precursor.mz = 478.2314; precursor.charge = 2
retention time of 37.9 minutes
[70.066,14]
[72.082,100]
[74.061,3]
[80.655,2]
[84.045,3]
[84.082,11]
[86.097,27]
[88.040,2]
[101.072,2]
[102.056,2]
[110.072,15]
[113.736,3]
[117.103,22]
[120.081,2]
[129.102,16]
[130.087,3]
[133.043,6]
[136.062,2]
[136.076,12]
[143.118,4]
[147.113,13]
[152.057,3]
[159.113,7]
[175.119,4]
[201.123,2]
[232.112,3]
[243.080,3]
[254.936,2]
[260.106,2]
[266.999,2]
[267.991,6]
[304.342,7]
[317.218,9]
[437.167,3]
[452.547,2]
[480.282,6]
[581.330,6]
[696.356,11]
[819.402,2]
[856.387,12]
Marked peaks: 147.113 (y1), 317.218 (y3), 480.282 (y4), 581.330 (y5), 696.356 (y6), 856.387 (y7), 260.106 (b2), 129.102 (y1-H2O), 130.087 (y1-NH3), 232.112 (a2), 437.167 (DTYG internal), 72.082 (imm. V), 74.061 (imm. T), 84.082 (imm. K-NH3), 86.097 (imm. L/I), 88.040 (imm. D), 133.043 (imm. C(cam)), 136.076 (imm. Y)
Possible identities: {"VC[+57.0215]DTYGIK": 0.99}
Elemental formula: C41H66N10O14S
Error: +0.2 ppm

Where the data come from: The digest was prepared with trypsin. Mass spectrometer: Q Exactive.